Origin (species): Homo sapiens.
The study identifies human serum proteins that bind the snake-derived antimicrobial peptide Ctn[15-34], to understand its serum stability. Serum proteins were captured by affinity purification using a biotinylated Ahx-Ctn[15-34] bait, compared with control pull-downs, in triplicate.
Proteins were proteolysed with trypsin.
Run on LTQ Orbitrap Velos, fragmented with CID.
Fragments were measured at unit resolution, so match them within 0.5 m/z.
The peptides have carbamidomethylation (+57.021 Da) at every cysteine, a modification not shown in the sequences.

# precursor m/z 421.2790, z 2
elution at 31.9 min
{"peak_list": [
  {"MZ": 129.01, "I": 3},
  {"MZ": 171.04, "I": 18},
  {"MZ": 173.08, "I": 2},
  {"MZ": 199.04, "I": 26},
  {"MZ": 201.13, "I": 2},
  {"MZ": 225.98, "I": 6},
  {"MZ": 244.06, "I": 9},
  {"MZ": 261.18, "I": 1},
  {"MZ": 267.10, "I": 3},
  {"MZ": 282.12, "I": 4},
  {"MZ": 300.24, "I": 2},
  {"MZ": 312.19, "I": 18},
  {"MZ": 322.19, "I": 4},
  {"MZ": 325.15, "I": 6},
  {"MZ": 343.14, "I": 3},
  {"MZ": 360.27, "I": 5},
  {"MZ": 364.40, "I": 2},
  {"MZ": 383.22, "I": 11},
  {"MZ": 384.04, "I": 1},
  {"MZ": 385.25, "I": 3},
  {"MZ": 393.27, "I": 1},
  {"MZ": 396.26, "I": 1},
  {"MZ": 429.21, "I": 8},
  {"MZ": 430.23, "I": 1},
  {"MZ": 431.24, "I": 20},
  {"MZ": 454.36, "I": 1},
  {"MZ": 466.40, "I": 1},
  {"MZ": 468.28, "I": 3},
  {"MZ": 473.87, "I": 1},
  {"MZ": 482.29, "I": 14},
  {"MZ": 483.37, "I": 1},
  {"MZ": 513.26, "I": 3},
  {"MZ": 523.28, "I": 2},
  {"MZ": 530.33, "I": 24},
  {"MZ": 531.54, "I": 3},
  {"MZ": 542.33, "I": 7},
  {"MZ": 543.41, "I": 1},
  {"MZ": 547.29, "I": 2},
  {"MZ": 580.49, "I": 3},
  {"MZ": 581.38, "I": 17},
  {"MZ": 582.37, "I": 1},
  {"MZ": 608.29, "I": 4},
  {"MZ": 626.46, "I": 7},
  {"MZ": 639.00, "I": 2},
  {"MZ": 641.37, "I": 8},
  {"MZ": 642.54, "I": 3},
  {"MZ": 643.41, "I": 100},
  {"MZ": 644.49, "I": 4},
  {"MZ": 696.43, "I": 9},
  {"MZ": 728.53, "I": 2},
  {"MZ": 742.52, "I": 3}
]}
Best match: VVLAVNVK, leaning; else VLVAVNVK, doubtful
The peaks leave doubt about the order of one residue pair.
Precursor neutral mass: 840.543 Da
Ions assigned (first sequence): y6 643.41 | b2 199.04 | y5 530.33 | a2 171.04 | b3 312.19 | b5 482.29 | b4 383.22 | y3 360.27 | y6²⁺ 322.19 | y6 13C 644.49 | y3-NH3 343.14 | y1-H2O 129.01 | y5-NH3 513.26 | y7 742.52 | b5 13C 483.37 | b4 13C 384.04